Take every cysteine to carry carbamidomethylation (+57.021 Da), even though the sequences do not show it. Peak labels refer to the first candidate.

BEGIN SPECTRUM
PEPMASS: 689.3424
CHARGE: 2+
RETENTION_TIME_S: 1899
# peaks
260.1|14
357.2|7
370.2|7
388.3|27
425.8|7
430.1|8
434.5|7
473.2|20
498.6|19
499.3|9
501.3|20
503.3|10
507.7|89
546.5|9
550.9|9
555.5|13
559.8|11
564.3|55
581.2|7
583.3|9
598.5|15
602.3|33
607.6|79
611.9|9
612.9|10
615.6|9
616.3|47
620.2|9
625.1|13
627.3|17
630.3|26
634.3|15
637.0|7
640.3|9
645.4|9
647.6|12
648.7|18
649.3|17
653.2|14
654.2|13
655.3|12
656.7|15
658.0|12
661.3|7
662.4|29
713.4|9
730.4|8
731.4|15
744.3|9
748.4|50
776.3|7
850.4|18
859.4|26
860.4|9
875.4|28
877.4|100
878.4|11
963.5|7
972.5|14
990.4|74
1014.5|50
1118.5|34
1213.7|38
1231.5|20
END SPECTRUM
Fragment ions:
260.1	y2
388.3	y3
503.3	y4
634.3	y5
748.4	y6
877.4	y7
1014.5	y8
507.7	y8 2+
564.3	y9 2+
501.3	b4
630.3	b5
744.3	b6
875.4	b7
990.4	b8
1118.5	b9
559.8	b9 2+
1231.5	b10
616.3	b10 2+
370.2	y3-H2O
730.4	y6-H2O
859.4	y7-H2O
972.5	b8-H2O
473.2	a4
878.4	y7 13C
Assignment: YSLHENMDKIK 0.99
Modified residues: none | Calculated mass: 1376.6758 Da | Intensity explained: 57% | Cleavages seen: 9 of 10 | Residues whose order the peaks leave open: Y1-S2

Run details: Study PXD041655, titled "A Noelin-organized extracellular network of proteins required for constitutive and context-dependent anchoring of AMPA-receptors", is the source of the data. Species listed for the study: Mus musculus and Rattus norvegicus. The sample: method: Orbitrap Elite, nanoLC-MS/MS, CID top-10, positive; genotype: wild type; treatment: affinity purification with anti-GluA1-4 antibody mix. Digest: trypsin. Fragmentation type: CID. MS2 resolution: low (0.5 m/z tolerance).